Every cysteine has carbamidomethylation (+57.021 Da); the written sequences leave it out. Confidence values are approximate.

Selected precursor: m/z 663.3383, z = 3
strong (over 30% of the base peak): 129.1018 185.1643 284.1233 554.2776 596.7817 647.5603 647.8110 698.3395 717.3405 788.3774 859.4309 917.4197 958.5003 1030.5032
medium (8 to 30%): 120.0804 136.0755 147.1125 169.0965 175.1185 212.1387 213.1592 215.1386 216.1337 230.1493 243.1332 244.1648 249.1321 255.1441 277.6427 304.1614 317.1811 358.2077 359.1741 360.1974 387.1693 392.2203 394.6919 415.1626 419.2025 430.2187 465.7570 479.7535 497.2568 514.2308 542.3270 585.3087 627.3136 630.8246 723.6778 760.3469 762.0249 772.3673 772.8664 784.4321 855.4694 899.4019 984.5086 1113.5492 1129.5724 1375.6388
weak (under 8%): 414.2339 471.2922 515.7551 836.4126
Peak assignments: y1 +R = 175.1185; y3 +GQ = 360.1974; y4 +H = 497.2568; y4 2+ = 249.1321; y5 +G = 554.2776; y5 2+ = 277.6427; y6 +Y = 717.3405; y6 2+ = 359.1741; y7 +A = 788.3774; y7 2+ = 394.6919; y8 +E = 917.4197; y9 +I = 1030.5032; y9 2+ = 515.7551; y10 +V = 1129.5724; y12 +DM = 1375.6388; y14 2+ +PA = 772.3673; y15 2+ +K = 836.4126; b2 +SK = 216.1337; b3 +T = 317.1811; b5 +KP = 542.3270; b8 +ADM = 859.4309; b8 2+ = 430.2187; b9 +V = 958.5003; b9 2+ = 479.7535; y8-H2O = 899.4019; internal PA = 169.0965; internal VI-CO = 185.1643; internal KT-H2O = 212.1387; internal VI = 213.1592; internal IE-CO = 215.1386; internal KT = 230.1493; internal IE = 243.1332; internal PAD = 284.1233; internal PADM = 415.1626; internal PADMV = 514.2308; internal PADMVI = 627.3136; immonium Y = 136.0755; y14 2+ iso1 = 772.8664
Putative IDs:
1. SKTKPADMVIEAYGHGQR | confident
PTMs: none
Molecular formula: C85H138N26O27S
Calculated monoisotopic mass: 1986.9945 Da
Explained intensity: 64%
Bonds covered: 14 of 17
Source protein: Pyridoxal phosphate homeostasis protein (PLPBP, O94903)
Position in protein: 46-63
Organism: Homo sapiens
Neutral mass: 1986.993 Da
Stretches of unproven order: S1-K2, D7-M8, G16-Q17

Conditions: Biological source: Homo sapiens. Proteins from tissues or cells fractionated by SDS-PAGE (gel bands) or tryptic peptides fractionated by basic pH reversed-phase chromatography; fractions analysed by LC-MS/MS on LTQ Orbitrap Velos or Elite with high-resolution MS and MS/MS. The sample: clinical group: histologically normal; time: fetal; material: liver; extract: basic reversed-phase peptide fractionation; method: basic reversed-phase fractionation, LTQ Orbitrap Elite; fraction: 01. MS/MS fragmentation: HCD.